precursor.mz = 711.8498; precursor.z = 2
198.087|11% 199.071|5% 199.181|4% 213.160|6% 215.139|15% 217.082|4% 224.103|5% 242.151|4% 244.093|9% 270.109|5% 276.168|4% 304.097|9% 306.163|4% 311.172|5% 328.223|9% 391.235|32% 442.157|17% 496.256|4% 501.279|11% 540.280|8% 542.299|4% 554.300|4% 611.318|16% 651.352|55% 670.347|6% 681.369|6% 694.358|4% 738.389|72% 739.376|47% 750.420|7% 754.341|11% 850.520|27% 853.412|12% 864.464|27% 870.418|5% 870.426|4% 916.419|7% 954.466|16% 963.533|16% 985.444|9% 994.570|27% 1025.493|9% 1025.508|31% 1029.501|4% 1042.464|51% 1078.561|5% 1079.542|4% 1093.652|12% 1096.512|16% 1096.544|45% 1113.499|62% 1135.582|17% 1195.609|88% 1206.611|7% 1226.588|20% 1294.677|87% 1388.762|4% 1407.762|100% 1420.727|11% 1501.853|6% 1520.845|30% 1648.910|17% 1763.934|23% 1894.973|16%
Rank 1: ESAGDVNVPYPFK, 99%
Chemical formula: C65H95N15O21; Mass error: +1.7 ppm; Share of listed intensity explained: 17%; Precursor neutral mass: 1421.685 Da
Explained peaks: y5 (651.352); y3 (391.235); y7 (864.464); b5-H2O (442.157); y10 (1135.582); y8 (963.533); b8-H2O (754.341); y6 (750.420); y11 (1206.611); y9 (1078.561); b3-H2O (270.109); b2-H2O (199.071); y4 (554.300); b2 (217.082)

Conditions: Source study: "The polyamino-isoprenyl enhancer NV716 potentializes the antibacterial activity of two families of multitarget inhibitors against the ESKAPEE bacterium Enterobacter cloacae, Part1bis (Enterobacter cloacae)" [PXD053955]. Taxonomy: Enterobacter cloacae. Conditions of this sample: strain: ATCC 23355; material: cell lysate; extract: streptavidin enrichment of click-labelled proteins. Protein digestion was performed with trypsin. Mass spectrometer used: Q Exactive Plus. Fragment peaks have been charge-reduced to 1+ wherever their charge could be determined.